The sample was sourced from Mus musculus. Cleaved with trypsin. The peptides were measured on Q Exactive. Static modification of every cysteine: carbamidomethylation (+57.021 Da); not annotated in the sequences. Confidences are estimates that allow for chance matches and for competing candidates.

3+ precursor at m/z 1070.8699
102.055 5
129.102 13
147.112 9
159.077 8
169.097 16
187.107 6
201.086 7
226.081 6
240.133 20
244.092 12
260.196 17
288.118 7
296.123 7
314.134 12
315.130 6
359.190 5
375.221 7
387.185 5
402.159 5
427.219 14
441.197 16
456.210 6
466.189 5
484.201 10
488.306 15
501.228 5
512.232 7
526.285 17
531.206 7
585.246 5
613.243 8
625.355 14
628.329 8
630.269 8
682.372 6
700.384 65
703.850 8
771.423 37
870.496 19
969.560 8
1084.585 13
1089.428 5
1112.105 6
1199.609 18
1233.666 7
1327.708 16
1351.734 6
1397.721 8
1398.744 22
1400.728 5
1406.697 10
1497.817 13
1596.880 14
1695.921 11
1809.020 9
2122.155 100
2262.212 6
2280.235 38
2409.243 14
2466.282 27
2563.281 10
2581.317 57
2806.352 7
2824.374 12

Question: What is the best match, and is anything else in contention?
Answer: VSAENEN(+0.98)GEGTPSEIVVVAKDDVVAPDLDLK
How sure: probable

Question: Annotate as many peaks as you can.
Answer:
147.112  y1
260.196  y2
375.221  y3
488.306  y4
700.384  y6
771.423  y7
870.496  y8
969.560  y9
1084.585  y10
1199.609  y11
1327.708  y12
1398.744  y13
1497.817  y14
1596.880  y15
1809.020  y17
2122.155  y20
1112.105  y21++
2280.235  y22
2409.243  y23
2466.282  y24
2581.317  y25
2824.374  y27
187.107  b2
387.185  b4
501.228  b5
630.269  b6
1089.428  b11
129.102  y1-H2O
682.372  y6-H2O
2262.212  y22-H2O
2563.281  y25-H2O
169.097  b2-H2O
240.133  b3-H2O
484.201  b5-NH3
613.243  b6-NH3
359.190  a4
159.077  internal SA
201.086  internal AE
226.081  internal EN-H2O
244.092  internal EN
288.118  internal SAE
296.123  internal PSE-H2O
314.134  internal PSE
315.130  internal AEN
402.159  internal SAEN
427.219  internal PSEI
441.197  internal PDLD
526.285  internal PSEIV
625.355  internal PSEIVV
102.055  E immonium

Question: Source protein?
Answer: Titin (Ttn, A2ASS6), residues 21744 to 21774.